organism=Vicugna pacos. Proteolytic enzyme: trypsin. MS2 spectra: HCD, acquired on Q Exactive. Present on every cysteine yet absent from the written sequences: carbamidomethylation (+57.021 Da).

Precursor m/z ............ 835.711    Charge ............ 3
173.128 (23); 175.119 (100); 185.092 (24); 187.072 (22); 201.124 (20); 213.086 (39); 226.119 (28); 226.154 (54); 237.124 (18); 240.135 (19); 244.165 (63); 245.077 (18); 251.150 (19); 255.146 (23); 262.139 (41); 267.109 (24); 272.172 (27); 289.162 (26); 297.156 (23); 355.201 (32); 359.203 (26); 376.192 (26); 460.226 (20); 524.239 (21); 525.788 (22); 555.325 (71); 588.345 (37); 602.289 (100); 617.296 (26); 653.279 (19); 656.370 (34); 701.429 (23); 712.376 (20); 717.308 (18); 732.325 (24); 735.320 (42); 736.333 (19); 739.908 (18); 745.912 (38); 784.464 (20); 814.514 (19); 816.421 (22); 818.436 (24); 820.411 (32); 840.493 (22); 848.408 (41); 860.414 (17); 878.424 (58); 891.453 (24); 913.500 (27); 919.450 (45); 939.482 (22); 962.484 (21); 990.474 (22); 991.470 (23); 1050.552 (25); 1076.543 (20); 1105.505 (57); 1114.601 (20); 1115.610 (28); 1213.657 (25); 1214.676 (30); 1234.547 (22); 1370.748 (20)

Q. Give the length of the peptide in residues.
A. Residues: 21.

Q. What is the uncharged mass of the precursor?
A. 2504.111 Da, obtained as 3 × (m/z − 1.00728).

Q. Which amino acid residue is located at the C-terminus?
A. Lysine, K.

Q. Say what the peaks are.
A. 262.139 (y2), 460.226 (b8++), 524.239 (y4), 617.296 (PKEFD internal), 653.279 (y5), 717.308 (b6-H2O), 735.320 (b6), 820.411 (a7), 848.408 (b7), 860.414 (y7-H2O), 878.424 (y7), 891.453 (a8), 919.450 (b8), 962.484 (a9), 990.474 (b9), 991.470 (b17++), 1105.505 (b10), 1234.547 (b11)

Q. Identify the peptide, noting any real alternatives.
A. RPCFSSLAADETYEPKEFDDK
Confidence in the match: very strong
Alternatives: nothing close

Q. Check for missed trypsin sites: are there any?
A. Count: 1. Location: after K16.

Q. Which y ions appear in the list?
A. y2, y4, y5 and y7.